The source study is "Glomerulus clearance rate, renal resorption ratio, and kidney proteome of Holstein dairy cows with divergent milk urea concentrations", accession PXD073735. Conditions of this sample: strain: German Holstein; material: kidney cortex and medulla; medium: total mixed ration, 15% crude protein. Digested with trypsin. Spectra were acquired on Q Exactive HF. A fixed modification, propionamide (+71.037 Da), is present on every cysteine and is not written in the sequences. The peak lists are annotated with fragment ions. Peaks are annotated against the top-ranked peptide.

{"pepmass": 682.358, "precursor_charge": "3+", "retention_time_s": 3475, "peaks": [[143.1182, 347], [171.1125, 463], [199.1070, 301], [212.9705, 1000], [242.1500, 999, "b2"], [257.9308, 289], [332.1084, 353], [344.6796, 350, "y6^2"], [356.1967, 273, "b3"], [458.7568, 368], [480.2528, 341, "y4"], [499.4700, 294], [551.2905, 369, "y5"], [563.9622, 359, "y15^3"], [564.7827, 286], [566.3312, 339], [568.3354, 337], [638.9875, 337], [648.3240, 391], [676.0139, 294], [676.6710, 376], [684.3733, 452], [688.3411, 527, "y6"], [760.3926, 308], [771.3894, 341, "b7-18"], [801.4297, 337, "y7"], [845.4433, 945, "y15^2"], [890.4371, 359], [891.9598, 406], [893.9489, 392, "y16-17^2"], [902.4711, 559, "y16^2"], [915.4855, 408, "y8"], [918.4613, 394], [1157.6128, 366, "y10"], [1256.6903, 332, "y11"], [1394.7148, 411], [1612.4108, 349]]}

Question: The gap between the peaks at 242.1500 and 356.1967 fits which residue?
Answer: For a gap of 114.0467, the match is asparagine (N), with residue mass 114.0429.

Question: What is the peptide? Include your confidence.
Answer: {"LQNPQAHVIENLHAAAYR": "99%"}